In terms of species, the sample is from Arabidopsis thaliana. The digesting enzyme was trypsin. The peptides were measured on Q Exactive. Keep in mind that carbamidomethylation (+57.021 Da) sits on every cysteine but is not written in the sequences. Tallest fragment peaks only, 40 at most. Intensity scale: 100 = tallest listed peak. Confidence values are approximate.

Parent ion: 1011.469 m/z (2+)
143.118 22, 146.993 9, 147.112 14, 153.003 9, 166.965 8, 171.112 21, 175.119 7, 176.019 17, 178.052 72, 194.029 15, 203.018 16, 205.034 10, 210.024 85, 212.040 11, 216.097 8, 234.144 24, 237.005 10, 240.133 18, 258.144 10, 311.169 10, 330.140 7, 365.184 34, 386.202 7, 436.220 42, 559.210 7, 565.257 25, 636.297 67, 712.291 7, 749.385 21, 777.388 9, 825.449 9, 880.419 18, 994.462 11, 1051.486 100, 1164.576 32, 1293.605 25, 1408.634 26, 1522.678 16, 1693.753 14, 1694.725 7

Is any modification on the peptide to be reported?
Negative.

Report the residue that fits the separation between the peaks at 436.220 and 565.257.
The difference is 129.037, which corresponds to glutamate (E), residue mass 129.043.

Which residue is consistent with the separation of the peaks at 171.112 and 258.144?
Gap of 87.032 observed, consistent with residue mass 87.032 for serine (S).

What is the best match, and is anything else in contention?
{"AVSAGNNDEIGNMIAEAMSK": 0.99}

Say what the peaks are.
a2 (143.118) | y1 (147.112) | b2 (171.112) | int SAG (216.097) | y2 (234.144) | b3-H2O (240.133) | b3 (258.144) | b4-H2O (311.169) | int SAGN (330.140) | y3 (365.184) | b5 (386.202) | y4 (436.220) | y5 (565.257) | y6 (636.297) | b8-NH3 (712.291) | y7 (749.385) | y8 (880.419) | y9 (994.462) | y10 (1051.486) | y11 (1164.576) | y12 (1293.605) | y13 (1408.634) | y14 (1522.678) | y16 (1693.753)

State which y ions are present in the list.
y1, y2, y3, y4, y5, y6, y7, y8, y9, y10, y11, y12, y13, y14 and y16.

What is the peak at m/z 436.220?
The peak at m/z 436.220 is the ion y4, which here means the last 4 residues (AMSK), charge 1+.

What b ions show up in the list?
b2, b3 and b5.